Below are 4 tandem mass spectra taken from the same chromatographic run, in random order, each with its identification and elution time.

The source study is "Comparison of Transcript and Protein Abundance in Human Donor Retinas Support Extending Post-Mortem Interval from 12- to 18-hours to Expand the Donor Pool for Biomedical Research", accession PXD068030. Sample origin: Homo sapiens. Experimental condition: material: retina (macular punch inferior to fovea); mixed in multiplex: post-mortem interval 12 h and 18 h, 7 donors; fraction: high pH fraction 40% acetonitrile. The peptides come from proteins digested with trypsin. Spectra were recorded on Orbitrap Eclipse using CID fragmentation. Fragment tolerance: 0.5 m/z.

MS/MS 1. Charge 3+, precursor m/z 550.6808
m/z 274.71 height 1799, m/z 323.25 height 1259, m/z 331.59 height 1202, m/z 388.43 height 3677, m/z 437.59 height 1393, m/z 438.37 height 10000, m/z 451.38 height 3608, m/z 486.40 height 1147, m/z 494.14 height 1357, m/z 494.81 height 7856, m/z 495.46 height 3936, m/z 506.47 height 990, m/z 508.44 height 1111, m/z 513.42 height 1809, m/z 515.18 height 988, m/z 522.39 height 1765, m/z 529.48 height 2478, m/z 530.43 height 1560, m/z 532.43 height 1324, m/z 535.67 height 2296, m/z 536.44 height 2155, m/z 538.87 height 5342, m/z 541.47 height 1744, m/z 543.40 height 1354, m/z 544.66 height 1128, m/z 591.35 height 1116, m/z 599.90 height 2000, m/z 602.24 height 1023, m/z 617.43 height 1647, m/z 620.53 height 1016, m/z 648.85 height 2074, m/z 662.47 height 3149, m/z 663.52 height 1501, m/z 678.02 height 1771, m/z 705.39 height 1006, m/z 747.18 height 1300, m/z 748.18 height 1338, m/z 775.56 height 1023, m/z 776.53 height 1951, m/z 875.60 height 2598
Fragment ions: 451.38 y1+ +K(+304.21), 274.71 y2++ +P, 662.47 y3+ +N, 775.56 y4+ +I, 388.43 y4++, 776.53 b4+, 875.60 b5+ +V, 494.81 b6++ or y6++
Likeliest peptide: (+304.21)-VMQIVINPK(+304.21)
Certainty: near certain, 99%
RT (min): 68.5

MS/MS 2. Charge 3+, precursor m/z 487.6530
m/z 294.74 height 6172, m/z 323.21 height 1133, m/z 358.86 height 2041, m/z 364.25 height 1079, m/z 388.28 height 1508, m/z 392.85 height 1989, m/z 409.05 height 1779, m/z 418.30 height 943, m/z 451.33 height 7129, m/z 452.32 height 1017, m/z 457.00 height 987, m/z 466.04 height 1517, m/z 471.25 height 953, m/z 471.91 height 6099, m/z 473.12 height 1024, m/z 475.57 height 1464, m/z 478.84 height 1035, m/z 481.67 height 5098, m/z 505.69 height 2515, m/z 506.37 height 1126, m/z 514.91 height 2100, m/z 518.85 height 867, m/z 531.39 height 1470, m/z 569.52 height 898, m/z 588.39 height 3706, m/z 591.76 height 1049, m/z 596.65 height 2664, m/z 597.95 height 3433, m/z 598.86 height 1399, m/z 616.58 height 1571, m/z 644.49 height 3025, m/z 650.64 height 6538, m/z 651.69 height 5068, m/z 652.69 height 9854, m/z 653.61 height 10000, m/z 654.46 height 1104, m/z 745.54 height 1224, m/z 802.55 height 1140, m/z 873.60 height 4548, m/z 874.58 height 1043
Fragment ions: 451.33 y1+ +K(+304.21), 588.39 y2+ +H, 294.74 y2++, 358.86 y4++ +GA, 466.04 y6++ +IT, 418.30 b1+ +(+304.21)-I, 531.39 b2+ +L, 644.49 b3+ +I, 745.54 b4+ +T, 802.55 b5+ +G, 873.60 b6+ +A, 505.69 b7++ +H, 364.25 b4-H2O++, 392.85 b5-H2O++, 616.58 a3+, 481.67 prec-H2O+++, 452.32 y1+ 13C, 874.58 b6+ 13C
Likeliest peptide: (+304.21)-ILITGAHK(+304.21)
Certainty: near certain, 99%
RT (min): 47.8

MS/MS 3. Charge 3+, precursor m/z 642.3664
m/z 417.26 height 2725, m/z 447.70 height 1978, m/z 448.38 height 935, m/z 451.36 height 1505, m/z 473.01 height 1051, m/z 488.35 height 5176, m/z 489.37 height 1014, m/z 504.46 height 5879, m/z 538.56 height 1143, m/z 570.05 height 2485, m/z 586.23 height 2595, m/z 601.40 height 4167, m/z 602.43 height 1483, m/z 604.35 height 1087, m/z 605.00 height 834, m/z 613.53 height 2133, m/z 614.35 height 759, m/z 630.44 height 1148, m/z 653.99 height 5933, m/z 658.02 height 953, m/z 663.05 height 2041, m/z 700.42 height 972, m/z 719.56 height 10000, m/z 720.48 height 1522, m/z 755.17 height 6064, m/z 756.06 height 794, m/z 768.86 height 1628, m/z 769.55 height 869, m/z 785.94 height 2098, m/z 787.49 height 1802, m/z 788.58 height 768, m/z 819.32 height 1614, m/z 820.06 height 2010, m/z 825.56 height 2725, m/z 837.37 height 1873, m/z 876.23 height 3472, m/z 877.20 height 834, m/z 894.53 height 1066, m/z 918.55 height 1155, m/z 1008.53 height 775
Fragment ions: 417.26 y3+ +EIR, 488.35 y4+ +A, 601.40 y5+ +L, 700.42 y6+ +V, 787.49 y7+ +S, 918.55 y8+ +M, 837.37 b5+, 894.53 b6+ +G, 504.46 b7++ +L, 570.05 b8++ +M, 613.53 b9++ +S, 663.05 b10++ +V, 719.56 b11++ +L, 755.17 b12++ +A, 876.23 b14++ +EI, 604.35 b9-H2O++, 653.99 b10-H2O++, 489.37 y4+ 13C, 602.43 y5+ 13C, 788.58 y7+ 13C
Likeliest peptide: (+304.21)-YAGLQGLMSVLAEIR
Certainty: near certain, 99%
RT (min): 113.5

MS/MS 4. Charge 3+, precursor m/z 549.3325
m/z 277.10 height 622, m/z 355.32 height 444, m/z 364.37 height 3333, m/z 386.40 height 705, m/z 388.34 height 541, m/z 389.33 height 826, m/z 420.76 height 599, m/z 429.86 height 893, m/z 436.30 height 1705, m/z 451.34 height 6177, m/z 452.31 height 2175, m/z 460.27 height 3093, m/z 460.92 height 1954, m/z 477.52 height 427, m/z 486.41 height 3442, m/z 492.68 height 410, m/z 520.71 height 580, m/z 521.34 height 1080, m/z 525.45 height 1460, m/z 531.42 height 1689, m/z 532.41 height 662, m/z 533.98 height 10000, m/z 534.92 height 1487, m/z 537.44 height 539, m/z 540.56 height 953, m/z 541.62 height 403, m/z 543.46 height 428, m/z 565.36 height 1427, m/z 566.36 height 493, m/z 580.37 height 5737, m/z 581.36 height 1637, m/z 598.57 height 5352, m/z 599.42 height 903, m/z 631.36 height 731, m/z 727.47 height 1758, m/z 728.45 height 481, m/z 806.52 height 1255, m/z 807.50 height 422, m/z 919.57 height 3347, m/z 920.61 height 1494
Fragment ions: 451.34 y1+ +K(+304.21), 580.37 y2+ +E, 727.47 y3+ +F, 364.37 y3++, 420.76 y4++ +L, 492.68 y6++ +SG, 565.36 b2+ +(+304.21)-LF, 806.52 b5+ +PSG, 919.57 b6+ +L, 460.27 b6++, 533.98 b7++ +F, 598.57 b8++ +E, 537.44 a2+, 543.46 prec-H2O+++, 452.31 y1+ 13C, 566.36 b2+ 13C, 581.36 y2+ 13C, 728.45 y3+ 13C, 807.50 b5+ 13C, 920.61 b6+ 13C
Likeliest peptide: (+304.21)-LFPSGLFEK(+304.21)
Certainty: near certain, 99%
RT (min): 85.0